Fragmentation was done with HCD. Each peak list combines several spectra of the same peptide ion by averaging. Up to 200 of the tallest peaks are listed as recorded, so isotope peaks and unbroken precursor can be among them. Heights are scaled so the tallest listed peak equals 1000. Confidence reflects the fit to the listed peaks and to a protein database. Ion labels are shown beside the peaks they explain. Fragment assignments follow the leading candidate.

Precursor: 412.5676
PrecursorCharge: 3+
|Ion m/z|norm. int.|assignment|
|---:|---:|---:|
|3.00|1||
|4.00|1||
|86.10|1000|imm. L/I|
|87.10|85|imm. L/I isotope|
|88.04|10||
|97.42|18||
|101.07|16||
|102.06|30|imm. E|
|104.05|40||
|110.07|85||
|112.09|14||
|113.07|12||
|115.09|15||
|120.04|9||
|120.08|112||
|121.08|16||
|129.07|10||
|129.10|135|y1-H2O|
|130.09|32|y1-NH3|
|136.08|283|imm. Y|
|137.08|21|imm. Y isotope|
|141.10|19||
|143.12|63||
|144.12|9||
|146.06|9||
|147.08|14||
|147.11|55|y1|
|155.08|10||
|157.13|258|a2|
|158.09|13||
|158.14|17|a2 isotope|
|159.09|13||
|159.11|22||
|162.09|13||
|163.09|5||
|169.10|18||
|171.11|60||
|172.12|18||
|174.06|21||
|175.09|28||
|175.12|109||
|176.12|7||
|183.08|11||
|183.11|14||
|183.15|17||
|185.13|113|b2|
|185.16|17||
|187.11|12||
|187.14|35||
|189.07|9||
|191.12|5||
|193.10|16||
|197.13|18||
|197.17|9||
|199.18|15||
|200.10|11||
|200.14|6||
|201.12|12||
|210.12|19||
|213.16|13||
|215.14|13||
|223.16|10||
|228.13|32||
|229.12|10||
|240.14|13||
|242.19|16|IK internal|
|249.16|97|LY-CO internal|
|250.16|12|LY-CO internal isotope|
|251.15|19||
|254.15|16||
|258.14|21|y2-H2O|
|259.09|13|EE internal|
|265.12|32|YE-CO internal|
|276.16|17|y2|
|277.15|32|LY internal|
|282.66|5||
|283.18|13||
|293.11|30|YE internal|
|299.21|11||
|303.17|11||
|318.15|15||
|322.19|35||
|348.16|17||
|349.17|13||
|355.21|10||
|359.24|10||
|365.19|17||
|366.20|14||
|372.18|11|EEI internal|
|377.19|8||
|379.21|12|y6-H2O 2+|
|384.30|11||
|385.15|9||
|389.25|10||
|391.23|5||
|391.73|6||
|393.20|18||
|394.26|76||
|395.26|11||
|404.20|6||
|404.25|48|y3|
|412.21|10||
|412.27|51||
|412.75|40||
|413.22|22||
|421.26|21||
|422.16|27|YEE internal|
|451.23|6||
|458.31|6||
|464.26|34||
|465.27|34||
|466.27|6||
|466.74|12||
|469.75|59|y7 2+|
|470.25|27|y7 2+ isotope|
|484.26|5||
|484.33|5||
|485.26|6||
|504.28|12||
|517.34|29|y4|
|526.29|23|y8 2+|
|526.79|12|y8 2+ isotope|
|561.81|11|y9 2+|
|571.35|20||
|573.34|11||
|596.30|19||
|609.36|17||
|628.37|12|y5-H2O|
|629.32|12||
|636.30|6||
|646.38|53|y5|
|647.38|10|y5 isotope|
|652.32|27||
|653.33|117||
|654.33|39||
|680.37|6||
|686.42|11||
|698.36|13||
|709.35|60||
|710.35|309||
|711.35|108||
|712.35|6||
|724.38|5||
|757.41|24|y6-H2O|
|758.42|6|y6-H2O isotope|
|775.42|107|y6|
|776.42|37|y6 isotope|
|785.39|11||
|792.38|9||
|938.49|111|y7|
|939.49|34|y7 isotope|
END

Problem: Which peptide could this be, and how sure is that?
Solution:
  LALYEEIKEK (confidence 0.99)